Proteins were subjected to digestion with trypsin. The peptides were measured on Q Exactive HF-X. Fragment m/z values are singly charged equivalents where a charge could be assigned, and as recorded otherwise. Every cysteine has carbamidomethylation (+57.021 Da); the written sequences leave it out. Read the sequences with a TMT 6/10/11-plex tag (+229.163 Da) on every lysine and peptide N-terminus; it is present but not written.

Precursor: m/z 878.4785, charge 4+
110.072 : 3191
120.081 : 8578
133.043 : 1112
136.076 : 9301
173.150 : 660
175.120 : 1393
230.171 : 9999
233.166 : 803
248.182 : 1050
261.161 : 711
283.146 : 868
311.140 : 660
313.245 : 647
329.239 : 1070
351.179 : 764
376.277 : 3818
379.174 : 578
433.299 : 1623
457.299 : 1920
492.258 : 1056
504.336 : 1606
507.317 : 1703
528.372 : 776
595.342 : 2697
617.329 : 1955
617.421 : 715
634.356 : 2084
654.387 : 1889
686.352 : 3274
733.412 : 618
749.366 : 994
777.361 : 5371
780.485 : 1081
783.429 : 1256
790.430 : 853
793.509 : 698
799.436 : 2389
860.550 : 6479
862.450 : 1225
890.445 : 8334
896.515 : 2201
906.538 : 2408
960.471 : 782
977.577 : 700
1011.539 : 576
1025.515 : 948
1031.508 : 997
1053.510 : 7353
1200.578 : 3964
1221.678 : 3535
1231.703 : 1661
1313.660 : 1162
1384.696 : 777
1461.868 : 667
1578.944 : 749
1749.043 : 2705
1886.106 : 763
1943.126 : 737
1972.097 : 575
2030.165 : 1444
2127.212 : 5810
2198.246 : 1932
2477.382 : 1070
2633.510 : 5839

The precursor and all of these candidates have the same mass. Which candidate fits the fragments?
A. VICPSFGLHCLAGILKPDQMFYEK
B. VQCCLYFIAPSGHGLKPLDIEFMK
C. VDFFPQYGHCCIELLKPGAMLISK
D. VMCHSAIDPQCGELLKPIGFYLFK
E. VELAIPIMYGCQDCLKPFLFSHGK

Choice B, VQCCLYFIAPSGHGLKPLDIEFMK.

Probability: 99%
Assignments: [(376.277, "y1"), (507.317, "y2"), (654.387, "y3"), (783.429, "y4"), (896.515, "y5"), (1011.539, "y6"), (1221.678, "y8"), (1578.944, "y9"), (1749.043, "y11"), (1886.106, "y12"), (1943.126, "y13"), (2030.165, "y14"), (2127.212, "y15"), (2198.246, "y16"), (329.239, "b1"), (457.299, "b2"), (617.329, "b3"), (777.361, "b4"), (890.445, "b5"), (1053.510, "b6"), (1200.578, "b7"), (1313.660, "b8"), (1384.696, "b9"), (749.366, "a4"), (862.450, "a5"), (1025.515, "a6"), (233.166, "int FI-CO"), (261.161, "int FI"), (283.146, "int YF-CO"), (311.140, "int YF"), (379.174, "int PSGH"), (528.372, "int GLK"), (110.072, "immonium H"), (120.081, "immonium F"), (133.043, "immonium C(cam)"), (136.076, "immonium Y"), (230.171, "intact tag")]